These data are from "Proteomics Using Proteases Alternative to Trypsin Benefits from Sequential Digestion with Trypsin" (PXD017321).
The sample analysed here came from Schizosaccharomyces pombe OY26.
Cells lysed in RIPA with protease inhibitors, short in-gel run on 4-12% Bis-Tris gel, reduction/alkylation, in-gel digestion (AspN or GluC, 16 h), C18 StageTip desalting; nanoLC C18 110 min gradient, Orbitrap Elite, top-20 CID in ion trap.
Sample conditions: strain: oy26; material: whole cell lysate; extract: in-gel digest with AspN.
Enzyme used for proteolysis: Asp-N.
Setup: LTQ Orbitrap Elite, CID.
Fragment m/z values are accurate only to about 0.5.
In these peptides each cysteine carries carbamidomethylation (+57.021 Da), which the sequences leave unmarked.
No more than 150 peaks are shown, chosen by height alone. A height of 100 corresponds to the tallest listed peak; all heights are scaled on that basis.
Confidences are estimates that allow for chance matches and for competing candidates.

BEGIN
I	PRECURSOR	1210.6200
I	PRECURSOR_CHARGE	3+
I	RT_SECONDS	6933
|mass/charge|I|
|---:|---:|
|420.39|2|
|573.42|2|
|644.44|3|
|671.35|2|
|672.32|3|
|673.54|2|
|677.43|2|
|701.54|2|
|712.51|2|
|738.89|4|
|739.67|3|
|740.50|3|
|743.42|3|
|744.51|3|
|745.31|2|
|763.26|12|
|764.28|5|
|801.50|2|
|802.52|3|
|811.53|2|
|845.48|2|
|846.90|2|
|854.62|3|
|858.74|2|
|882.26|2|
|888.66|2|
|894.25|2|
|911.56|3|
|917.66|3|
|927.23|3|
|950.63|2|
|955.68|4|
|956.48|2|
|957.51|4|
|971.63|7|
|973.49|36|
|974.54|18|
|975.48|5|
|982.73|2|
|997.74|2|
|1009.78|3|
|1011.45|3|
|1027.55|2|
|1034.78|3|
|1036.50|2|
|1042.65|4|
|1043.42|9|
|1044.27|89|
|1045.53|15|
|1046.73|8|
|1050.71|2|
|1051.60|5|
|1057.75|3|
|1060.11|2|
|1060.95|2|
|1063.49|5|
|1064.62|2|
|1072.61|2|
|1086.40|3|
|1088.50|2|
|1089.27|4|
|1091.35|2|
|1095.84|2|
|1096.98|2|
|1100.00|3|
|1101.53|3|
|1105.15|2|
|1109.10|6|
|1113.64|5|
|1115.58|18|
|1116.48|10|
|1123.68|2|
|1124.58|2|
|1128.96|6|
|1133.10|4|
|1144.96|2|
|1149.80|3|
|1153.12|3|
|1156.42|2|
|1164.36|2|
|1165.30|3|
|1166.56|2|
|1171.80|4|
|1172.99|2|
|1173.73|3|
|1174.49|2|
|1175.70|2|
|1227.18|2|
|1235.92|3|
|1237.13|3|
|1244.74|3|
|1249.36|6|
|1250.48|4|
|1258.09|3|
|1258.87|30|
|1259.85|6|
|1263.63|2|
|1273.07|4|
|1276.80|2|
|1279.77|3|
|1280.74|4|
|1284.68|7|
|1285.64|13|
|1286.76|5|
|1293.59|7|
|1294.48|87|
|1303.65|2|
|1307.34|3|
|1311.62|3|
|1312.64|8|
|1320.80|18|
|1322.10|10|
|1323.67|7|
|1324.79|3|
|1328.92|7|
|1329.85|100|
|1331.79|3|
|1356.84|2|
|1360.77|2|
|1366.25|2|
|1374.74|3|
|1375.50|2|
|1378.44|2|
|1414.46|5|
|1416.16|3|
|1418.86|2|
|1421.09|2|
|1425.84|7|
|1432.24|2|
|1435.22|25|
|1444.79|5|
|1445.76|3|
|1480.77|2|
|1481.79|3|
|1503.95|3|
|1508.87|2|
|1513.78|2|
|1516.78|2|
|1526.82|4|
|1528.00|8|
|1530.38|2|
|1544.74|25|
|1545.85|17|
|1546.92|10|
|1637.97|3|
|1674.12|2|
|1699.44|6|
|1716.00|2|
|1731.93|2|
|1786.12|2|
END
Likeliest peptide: DGIATNVAGSVSSGSAGIPKFTVVEGIAAPLPM(ox)ANVDT
Confidence: 0.90
Modified residues: oxidation on M33; Molecular formula: C157H257N41O55S; Error: +2.4 ppm; Matched intensity: 19%; Backbone bonds with an ion: 11 of 37; Protein's organism: Schizosaccharomyces pombe; Order not shown by the fragments: D1-V7, G9-S12, S13-S15, G17-I18, P19-V23, V24-E25, G26-I27, P30-L31, P32-T38
Peak identities: 671.35 is b7, 763.26 is y7, 764.28 is y7 13C, 973.49 is y9, 974.54 is y9 13C, 1043.42 is y20²⁺, 1115.58 is y11, 1116.48 is y11 13C, 1279.77 is y26²⁺, 1285.64 is y13, 1286.76 is y13 13C, 1303.65 is b15, 1374.74 is b16, 1444.79 is y30²⁺, 1513.78 is y15, 1544.74 is b18, 1545.85 is b18 13C